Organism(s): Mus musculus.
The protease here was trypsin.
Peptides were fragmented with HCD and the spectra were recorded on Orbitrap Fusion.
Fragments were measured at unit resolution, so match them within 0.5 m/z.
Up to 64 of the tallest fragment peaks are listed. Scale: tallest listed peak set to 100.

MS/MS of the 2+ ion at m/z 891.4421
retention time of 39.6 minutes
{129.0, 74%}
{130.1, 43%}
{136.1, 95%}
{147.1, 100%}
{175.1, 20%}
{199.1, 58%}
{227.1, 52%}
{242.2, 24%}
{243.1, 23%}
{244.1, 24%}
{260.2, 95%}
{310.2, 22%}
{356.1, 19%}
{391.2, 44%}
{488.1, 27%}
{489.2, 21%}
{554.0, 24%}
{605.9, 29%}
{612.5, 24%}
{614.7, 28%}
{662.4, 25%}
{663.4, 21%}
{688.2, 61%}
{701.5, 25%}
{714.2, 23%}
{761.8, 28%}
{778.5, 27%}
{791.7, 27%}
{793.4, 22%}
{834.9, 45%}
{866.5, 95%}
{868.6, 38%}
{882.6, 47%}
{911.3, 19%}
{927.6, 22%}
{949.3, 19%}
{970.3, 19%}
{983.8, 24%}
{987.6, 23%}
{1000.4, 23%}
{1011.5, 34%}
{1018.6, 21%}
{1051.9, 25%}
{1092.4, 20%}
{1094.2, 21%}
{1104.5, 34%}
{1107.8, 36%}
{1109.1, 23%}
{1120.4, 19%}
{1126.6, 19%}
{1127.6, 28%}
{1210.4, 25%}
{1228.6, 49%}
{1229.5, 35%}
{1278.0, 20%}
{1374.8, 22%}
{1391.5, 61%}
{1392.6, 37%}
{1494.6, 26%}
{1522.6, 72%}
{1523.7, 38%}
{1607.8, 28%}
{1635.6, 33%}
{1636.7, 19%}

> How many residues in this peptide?
Number of residues: 15.

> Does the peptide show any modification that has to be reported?
No, none.

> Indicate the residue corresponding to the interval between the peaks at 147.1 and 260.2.
It works out to 113.1, which fits leucine or isoleucine (L/I) (residue mass 113.1).

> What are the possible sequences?
LLENADDREATYMLK
Reliability: 99%

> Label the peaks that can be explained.
129.0 = y1-H2O; 136.1 = imm(Y); 147.1 = y1; 199.1 = a2; 227.1 = b2; 242.2 = y2-H2O; 260.2 = y2; 356.1 = b3; 391.2 = y3; 614.7 = b11²⁺; 714.2 = y12²⁺; 761.8 = b13²⁺; 778.5 = y13²⁺; 834.9 = y14²⁺; 882.6 = prec-H2O²⁺; 1011.5 = y8; 1126.6 = y9; 1127.6 = b10; 1210.4 = b11-H2O; 1228.6 = b11; 1229.5 = b11 M+1; 1391.5 = b12; 1392.6 = b12 M+1; 1522.6 = b13; 1523.7 = b13 M+1; 1635.6 = b14; 1636.7 = b14 M+1

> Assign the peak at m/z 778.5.
Peak m/z 778.5 -> y13²⁺: the last 13 residues (ENADDREATYMLK), charge 2+.